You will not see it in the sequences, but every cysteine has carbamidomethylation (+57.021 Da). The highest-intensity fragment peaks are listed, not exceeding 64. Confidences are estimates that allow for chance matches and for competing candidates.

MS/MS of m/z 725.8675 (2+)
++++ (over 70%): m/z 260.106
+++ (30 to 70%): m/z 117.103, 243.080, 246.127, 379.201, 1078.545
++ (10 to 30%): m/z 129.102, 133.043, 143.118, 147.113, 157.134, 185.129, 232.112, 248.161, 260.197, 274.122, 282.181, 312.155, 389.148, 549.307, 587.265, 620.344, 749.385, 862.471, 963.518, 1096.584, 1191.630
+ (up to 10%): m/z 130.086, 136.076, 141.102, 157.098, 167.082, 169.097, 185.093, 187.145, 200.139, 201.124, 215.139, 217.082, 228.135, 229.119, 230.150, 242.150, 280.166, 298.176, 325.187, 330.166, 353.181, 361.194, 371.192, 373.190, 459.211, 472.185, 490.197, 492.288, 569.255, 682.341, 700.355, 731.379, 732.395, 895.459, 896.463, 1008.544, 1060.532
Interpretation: VCIDTIEAGIMTK
Probability correct: 0.99
Other possibilities: none in contention
Modified residues: only the fixed ones | Monoisotopic mass: 1449.7207 Da | Bond coverage: 11 of 12 | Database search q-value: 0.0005 | Measured neutral mass: 1449.720 Da
Annotated peaks: 147.11 y1, 248.16 y2, 379.20 y3, 492.29 y4, 549.31 y5, 620.34 y6, 749.39 y7, 862.47 y8, 963.52 y9, 1078.55 y10, 1191.63 y11, 260.11 b2, 373.19 b3, 129.10 y1-H2O, 130.09 y1-NH3, 230.15 y2-H2O, 361.19 y3-H2O, 731.38 y7-H2O, 1060.53 y10-H2O, 232.11 a2, 187.15 internal TI-CO, 201.12 internal ID-CO, 215.14 internal TI, 217.08 internal DT, 229.12 internal ID, 242.15 internal AGI, 246.13 internal CI-CO, 274.12 internal CI, 312.16 internal IDT-H2O, 330.17 internal IDT, 371.19 internal IEAG, 389.15 internal CID, 459.21 internal DTIE, 490.20 internal CIDT, 133.04 imm C(cam)

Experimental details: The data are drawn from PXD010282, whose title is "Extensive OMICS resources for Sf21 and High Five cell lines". Species listed for the study: Spodoptera frugiperda and Trichoplusia ni. Sample details: strain: Sf21; material: cells; extract: tryptic peptides, high pH reversed-phase prefractionated; method: MaxQuant Andromeda peak list, HCD FTMS. Enzyme: trypsin. Where isotope peaks gave a fragment's charge, it was converted to its singly charged m/z.